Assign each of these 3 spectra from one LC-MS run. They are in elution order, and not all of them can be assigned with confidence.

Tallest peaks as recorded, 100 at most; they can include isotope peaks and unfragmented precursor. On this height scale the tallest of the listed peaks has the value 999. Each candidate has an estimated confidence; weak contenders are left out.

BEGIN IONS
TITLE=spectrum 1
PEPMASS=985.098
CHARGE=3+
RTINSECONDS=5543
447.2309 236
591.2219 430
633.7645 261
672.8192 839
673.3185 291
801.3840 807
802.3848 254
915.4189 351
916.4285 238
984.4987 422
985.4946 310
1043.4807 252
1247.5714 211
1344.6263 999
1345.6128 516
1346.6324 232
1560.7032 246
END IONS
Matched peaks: 447.2309: y5; 591.2219: b10²⁺; 672.8192: y13²⁺; 673.3185: y13²⁺ 13C; 801.3840: y8; 802.3848: y8 13C; 915.4189: y9; 916.4285: y9 13C; 1043.4807: y10; 1247.5714: y12; 1344.6263: y13; 1560.7032: y15
Candidates, best first:
1. SSQHSLC(cam)SM(ox)M(ox)IVDTPGFQNPEQGGSAR	90%
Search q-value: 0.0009

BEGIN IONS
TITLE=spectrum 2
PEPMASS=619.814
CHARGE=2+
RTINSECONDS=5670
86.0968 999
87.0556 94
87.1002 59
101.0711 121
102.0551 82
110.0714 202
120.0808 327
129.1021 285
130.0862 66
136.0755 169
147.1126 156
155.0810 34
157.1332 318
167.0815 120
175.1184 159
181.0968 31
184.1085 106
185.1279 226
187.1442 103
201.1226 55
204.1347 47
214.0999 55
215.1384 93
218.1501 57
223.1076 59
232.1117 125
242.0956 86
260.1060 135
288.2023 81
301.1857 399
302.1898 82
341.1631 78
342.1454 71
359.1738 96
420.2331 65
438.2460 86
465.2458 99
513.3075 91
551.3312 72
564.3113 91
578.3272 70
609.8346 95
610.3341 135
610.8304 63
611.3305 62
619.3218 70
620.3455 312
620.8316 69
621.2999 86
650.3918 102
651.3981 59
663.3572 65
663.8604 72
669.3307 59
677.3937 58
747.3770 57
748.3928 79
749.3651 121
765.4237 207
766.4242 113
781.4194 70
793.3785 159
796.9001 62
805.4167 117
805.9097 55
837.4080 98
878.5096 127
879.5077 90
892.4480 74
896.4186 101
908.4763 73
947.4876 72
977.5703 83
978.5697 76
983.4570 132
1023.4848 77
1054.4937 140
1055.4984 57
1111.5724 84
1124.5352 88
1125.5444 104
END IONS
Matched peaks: 86.0968: imm L/I; 87.1002: imm L/I 13C; 101.0711: imm Q; 102.0551: imm E; 120.0808: imm F; 157.1332: a2; 175.1184: y1; 185.1279: b2; 749.3651: y6; 896.4186: y7; 983.4570: y8; 1054.4937: y9; 1055.4984: y9 13C; 1125.5444: y10
Candidates, best first:
1. LAASFQSMEVR	90%
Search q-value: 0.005
Probable co-eluting peptide: QMVIDVLHPGK (2+), giving 147.1126: y1; 204.1347: y2; 260.1060: b2; 301.1857: y3; 359.1738: b3; 438.2460: y4; 551.3312: y5; 650.3918: y6; 765.4237: y7; 878.5096: y8; 977.5703: y9

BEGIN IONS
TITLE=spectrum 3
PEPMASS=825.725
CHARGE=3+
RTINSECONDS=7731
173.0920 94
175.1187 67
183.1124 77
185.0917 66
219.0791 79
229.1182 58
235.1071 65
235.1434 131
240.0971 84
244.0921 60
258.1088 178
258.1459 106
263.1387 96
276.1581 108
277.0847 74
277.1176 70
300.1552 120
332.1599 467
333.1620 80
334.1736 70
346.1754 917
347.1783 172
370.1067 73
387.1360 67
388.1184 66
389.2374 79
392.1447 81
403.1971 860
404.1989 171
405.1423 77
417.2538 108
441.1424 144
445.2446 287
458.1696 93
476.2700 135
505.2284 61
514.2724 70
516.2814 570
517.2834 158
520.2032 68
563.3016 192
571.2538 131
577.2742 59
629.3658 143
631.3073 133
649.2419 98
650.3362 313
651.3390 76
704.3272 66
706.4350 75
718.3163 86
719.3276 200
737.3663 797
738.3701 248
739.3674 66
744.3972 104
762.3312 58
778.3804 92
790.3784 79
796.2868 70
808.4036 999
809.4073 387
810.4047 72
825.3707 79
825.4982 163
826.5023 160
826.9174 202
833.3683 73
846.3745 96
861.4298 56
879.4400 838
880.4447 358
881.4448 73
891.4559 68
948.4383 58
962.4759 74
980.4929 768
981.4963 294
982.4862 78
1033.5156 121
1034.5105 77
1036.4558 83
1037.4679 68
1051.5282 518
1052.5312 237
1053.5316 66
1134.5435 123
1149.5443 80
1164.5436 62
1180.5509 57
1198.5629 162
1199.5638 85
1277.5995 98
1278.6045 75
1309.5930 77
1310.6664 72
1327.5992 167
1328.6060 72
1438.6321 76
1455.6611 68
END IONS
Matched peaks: no assignments
Candidates, best first: unassigned

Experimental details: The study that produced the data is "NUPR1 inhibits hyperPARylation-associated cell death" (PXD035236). Organism of origin: Homo sapiens. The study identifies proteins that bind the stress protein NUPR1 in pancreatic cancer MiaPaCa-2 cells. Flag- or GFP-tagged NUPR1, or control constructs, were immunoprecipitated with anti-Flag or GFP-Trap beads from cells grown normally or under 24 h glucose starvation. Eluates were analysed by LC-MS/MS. Conditions of this sample: strain: MiaPaCa-2; material: cell lysate immunoprecipitate; genotype: Flag-NUPR1 overexpression; treatment: glucose starvation; time: 24 h; extract: anti-Flag immunoprecipitation. The sample was digested using trypsin. Acquisition: HCD on Q Exactive Plus.